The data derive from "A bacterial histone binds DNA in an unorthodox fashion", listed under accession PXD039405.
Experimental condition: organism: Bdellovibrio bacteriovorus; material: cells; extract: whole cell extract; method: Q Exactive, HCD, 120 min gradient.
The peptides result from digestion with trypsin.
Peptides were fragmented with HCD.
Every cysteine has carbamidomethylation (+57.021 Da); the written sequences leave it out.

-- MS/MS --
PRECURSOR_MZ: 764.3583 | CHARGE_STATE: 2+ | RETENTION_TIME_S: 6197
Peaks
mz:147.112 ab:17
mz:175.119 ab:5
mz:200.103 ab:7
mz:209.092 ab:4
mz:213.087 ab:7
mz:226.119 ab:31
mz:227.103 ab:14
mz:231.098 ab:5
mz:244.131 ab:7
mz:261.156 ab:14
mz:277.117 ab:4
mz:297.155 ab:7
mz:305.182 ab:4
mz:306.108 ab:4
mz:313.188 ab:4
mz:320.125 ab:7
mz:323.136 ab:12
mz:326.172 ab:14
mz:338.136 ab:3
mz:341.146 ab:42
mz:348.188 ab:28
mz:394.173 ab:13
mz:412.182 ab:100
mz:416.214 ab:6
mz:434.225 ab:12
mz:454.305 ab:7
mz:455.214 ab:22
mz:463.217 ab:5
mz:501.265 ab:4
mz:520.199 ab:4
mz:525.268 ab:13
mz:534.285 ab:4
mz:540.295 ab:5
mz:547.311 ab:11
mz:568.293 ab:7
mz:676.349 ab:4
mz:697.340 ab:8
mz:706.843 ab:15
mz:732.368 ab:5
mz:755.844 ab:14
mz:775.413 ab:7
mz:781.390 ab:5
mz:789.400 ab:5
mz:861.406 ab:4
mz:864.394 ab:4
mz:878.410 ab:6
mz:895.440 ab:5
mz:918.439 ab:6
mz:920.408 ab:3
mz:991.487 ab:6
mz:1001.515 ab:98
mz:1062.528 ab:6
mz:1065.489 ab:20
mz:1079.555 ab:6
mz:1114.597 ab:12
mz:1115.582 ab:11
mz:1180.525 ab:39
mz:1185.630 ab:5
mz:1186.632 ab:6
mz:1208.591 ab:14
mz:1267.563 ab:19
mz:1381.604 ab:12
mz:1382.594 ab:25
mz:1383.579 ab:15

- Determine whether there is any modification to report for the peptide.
  Yes, report deamidation on N1.

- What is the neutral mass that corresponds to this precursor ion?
  Take the m/z, subtract 1.00728, multiply what remains by 2, and you get 1526.702 Da.

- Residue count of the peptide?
  Residue count: 13.

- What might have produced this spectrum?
  N[Deamidated]GFEALREFDSNK (99%)

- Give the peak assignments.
  y(1)+	147.11
y(2)-NH3+	244.13
y(2)+	261.16
b(3)+	320.13
y(3)+	348.19
y(4)+	463.22
b(5)+	520.20
y(12)++	706.84
precursor-NH3++	755.84
b(7)+	789.40
y(7)-NH3+	878.41
y(7)+	895.44
b(8)+	918.44
y(8)-NH3+	991.49
y(9)-NH3+	1062.53
b(9)+	1065.49
y(9)+	1079.56
b(10)+	1180.53
y(10)+	1208.59
b(11)+	1267.56
b(12)+	1381.60

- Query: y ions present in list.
  y1, y2, y3, y4, y7, y9, y10 and y12.

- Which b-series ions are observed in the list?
  b3, b5, b7, b8, b9, b10, b11 and b12.

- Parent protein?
  EF-hand domain-containing protein (B9G79_05675, A0A1Z3N6J7, Bdellovibrio bacteriovorus), residues 284 to 296.

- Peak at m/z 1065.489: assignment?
  It is b(9)+ at m/z 1065.489: the first 9 residues (NGFEALREF), charge 1+.